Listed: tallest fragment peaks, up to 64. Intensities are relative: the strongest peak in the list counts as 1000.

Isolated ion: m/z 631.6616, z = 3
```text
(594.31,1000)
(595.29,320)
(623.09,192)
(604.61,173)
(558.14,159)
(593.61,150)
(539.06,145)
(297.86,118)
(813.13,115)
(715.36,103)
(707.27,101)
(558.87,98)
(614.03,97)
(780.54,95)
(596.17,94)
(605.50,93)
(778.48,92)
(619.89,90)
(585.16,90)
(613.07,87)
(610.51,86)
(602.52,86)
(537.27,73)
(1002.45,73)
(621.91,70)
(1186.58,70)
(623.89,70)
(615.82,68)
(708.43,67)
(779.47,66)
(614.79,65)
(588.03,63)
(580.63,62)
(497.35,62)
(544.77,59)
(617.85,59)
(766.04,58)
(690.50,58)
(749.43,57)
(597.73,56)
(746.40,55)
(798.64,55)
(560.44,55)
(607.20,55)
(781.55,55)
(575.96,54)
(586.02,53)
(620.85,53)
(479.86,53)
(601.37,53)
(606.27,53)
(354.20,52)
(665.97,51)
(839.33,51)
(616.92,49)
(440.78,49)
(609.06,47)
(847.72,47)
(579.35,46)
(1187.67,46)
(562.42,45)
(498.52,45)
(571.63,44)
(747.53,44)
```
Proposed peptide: MHDNDLIYLALPGGHAR [almost certain, 99%]
PTMs: none | Mass error: +14.1 ppm | Bond coverage: 8 of 16 | Neutral mass: 1891.963 Da | Specificity: one end was not made by the enzyme | Residues the ladder does not order: M1-H2, D3-D5, G13-R17
Annotated peaks: {"y6++ or y9+++": 297.86, "y7++": 354.20, "y5+": 497.35, "b9++": 558.14, "b10++": 593.61, "y6+": 594.31, "y6+ isotope": 595.29, "b5+": 613.07, "y7+": 707.27, "y8+": 778.48, "y15++": 813.13, "b7+": 839.33, "b8+": 1002.45, "b10+": 1186.58, "b10+ isotope": 1187.67}

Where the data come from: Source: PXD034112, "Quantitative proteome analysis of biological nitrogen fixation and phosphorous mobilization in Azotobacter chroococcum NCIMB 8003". Sample details: organism: Azotobacter chroococcum; strain: NCIMB 8003; material: cells. The protease used was trypsin. Note that the data were acquired on Orbitrap Fusion with CID fragmentation. Expect fragment mass errors of up to 0.5 m/z.